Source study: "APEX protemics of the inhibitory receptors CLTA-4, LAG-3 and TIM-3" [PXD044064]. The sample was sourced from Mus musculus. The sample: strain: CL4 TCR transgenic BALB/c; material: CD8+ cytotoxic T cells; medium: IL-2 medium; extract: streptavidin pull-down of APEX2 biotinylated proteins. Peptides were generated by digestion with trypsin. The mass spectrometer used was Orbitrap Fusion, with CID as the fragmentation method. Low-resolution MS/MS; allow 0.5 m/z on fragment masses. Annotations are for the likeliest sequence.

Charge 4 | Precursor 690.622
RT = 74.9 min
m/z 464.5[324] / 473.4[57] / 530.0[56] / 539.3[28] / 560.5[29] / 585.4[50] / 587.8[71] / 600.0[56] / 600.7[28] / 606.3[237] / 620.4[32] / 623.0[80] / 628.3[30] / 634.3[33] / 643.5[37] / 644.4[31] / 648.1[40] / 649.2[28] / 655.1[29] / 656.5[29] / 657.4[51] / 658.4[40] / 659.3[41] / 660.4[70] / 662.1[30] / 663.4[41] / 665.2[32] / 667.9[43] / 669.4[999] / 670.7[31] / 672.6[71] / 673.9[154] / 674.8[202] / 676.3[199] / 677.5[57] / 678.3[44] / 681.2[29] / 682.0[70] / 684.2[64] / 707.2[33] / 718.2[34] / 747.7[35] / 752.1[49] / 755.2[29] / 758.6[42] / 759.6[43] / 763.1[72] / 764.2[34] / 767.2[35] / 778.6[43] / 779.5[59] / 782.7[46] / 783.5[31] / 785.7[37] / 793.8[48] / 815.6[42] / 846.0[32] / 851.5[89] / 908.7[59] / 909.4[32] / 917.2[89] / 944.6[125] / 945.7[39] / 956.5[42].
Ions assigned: 473.4 y2, 464.5 y4^2+, 623.0 y7^2+, 606.3 y12^3+, 585.4 b3, 944.6 b6, 917.2 b14^2+, 945.7 b6 isotope
Peptide call: [TMT6plex]-EIITEEPSEEEADMPK[TMT6plex]PK[TMT6plex]
Confidence: 99%
Close rivals: none in contention
Chemical formula: C112[13C]12H202N23[15N]3O41S; Calculated monoisotopic mass: 2758.4555 Da; Intensity explained: 21%; Residues the ladder does not order: E1-I3, T4-E6, P7-E11, A12-M14, P15-K16, P17-K18